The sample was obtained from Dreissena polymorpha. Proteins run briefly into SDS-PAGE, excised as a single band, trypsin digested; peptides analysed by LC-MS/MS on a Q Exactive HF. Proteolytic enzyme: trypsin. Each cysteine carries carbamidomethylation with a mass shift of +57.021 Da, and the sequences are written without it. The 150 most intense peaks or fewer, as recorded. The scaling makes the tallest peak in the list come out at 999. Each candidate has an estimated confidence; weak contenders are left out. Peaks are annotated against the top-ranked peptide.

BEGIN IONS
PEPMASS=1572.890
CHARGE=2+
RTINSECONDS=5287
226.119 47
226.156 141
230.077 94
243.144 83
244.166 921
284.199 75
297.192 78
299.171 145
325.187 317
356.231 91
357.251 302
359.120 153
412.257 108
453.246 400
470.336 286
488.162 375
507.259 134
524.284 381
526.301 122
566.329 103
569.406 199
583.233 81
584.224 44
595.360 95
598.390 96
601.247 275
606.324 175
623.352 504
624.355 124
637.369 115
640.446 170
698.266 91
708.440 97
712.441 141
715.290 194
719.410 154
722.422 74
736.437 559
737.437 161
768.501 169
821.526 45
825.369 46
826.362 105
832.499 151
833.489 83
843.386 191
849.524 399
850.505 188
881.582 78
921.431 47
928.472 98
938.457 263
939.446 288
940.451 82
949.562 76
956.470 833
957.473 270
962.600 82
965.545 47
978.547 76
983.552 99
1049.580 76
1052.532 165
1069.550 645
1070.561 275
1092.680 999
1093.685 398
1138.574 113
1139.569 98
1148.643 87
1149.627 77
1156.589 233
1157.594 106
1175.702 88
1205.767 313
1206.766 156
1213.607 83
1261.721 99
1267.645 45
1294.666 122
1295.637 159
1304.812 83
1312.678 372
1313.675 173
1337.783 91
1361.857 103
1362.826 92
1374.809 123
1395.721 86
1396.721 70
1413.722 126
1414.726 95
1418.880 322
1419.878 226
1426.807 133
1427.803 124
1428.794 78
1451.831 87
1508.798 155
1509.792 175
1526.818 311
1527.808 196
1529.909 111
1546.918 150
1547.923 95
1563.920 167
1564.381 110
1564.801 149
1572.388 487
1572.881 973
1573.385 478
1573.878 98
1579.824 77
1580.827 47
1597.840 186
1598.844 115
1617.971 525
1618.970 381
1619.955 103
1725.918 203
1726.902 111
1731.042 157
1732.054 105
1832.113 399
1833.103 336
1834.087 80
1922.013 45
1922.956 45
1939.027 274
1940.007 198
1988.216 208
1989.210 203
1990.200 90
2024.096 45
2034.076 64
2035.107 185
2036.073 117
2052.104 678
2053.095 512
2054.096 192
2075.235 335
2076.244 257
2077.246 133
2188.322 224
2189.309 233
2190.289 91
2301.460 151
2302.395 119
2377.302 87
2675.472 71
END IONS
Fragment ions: 226.16 y2-H2O | 230.08 b2 | 243.14 internal NK | 244.17 y2 | 284.20 internal AVL | 299.17 internal QAV | 325.19 internal LPN | 356.23 internal LNK | 357.25 y3 | 359.12 b3 | 412.26 internal IQAV | 453.25 internal PNIQ | 470.34 y4 | 488.16 b4 | 524.28 internal PNIQA | 569.41 y5 | 583.23 b5-H2O | 584.22 b5-NH3 | 601.25 b5 | 623.35 internal PNIQAV | 624.36 internal PNIQAV M+1 | 640.45 y6 | 698.27 b6-NH3 | 715.29 b6 | 768.50 y7 | 825.37 b7-H2O | 826.36 b7-NH3 | 843.39 b7 | 881.58 y8 | 928.47 a8 | 938.46 b8-H2O | 939.45 b8-NH3 | 940.45 b8-NH3 M+1 | 956.47 b8 | 957.47 b8 M+1 | 1052.53 b9-NH3 | 1069.55 b9 | 1070.56 b9 M+1 | 1092.68 y10 | 1093.69 y10 M+1 | 1138.57 b10-H2O | 1139.57 b10-H2O M+1 | 1156.59 b10 | 1157.59 b10 M+1 | 1205.77 y11 | 1206.77 y11 M+1 | 1213.61 b11 | 1294.67 b12-H2O | 1295.64 b12-NH3 | 1312.68 b12 | 1313.68 b12 M+1 | 1361.86 y13 | 1395.72 b13-H2O | 1396.72 b13-H2O M+1 | 1413.72 b13 | 1414.73 b13 M+1 | 1418.88 y14 | 1419.88 y14 M+1 | 1508.80 b14-H2O | 1509.79 b14-NH3 | 1526.82 b14 | 1527.81 b14 M+1 | 1529.91 y15-NH3 | 1546.92 y15 | 1547.92 y15 M+1 | 1572.39 p(2+) | 1572.88 p(2+) M+1 | 1573.39 p(2+) M+2 | 1573.88 p(2+) M+3 | 1579.82 b15-H2O | 1580.83 b15-H2O M+1 | 1597.84 b15 | 1598.84 b15 M+1 | 1617.97 y16 | 1618.97 y16 M+1 | 1725.92 b16 | 1731.04 y17 | 1732.05 y17 M+1 | 1832.11 y18 | 1833.10 y18 M+1 | 1939.03 b19 | 1988.22 y20 | 1989.21 y20 M+1 | 1990.20 y20 M+2 | 2024.10 a20 | 2034.08 b20-H2O | 2035.11 b20-NH3 | 2052.10 b20 | 2053.10 b20 M+1 | 2054.10 b20 M+2 | 2075.24 y21 | 2076.24 y21 M+1 | 2077.25 y21 M+2 | 2188.32 y22 | 2189.31 y22 M+1
Ranked matches:
1) NDEELNKLLSGVTIAQGGVLPNIQAVLLPK selected as M+1 (90%)
Modified residues: none | Molecular formula: C140H239N37O44 | Bond coverage: 25 of 29